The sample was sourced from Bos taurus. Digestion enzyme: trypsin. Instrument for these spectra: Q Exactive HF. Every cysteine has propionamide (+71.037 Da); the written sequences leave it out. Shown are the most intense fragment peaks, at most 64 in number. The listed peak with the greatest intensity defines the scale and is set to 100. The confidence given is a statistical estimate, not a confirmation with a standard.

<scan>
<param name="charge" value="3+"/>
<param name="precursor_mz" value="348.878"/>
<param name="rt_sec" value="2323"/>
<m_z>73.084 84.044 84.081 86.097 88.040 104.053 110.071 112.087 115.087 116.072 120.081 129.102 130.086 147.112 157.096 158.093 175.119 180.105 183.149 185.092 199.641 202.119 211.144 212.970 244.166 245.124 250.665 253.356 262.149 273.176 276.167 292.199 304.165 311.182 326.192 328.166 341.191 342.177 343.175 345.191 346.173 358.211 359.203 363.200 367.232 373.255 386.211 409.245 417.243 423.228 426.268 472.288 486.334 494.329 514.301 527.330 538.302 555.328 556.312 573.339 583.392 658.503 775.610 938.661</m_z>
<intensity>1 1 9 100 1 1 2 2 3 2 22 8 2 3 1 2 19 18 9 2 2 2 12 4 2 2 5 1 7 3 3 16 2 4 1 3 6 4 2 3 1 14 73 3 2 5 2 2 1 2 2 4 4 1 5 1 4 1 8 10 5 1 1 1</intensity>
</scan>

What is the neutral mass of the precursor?
Taking the proton mass 1.00728 off the m/z and then multiplying by 3 gives 1043.612 Da.

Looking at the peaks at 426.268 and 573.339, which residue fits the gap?
A gap of 147.071 fits phenylalanine (F), residue mass 147.068.

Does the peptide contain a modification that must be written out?
Negative.

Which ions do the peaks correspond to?
imm. K-NH3 84.081
imm. L/I 86.097
imm. R-NH3 112.087
imm. F 120.081
b3²⁺ 157.096
y1-NH3 158.093
y1 175.119
y3²⁺ 180.105
internal-PL-CO 183.149
internal-PS 185.092
internal-PL 211.144
y2-NH3 245.124
y2 262.149
y3-H2O 341.191
y3-NH3 342.177
y6-NH3²⁺ 358.211
y3 359.203
b4-NH3 409.245
b4 426.268
y4 472.288
b5-H2O 555.328
b5-NH3 556.312
b5 573.339

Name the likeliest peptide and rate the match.
SKPLFIPSR - 99%

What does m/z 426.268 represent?
The peak at m/z 426.268 is b4: the first 4 residues (SKPL), charge 1+.

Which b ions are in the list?
b3, b4 and b5.

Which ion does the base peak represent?
m/z 86.097, ion imm. L/I, the immonium ion of leucine or isoleucine.

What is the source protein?
Alanine--glyoxylate aminotransferase (AGXT, A7MBF1), residues 37 to 45.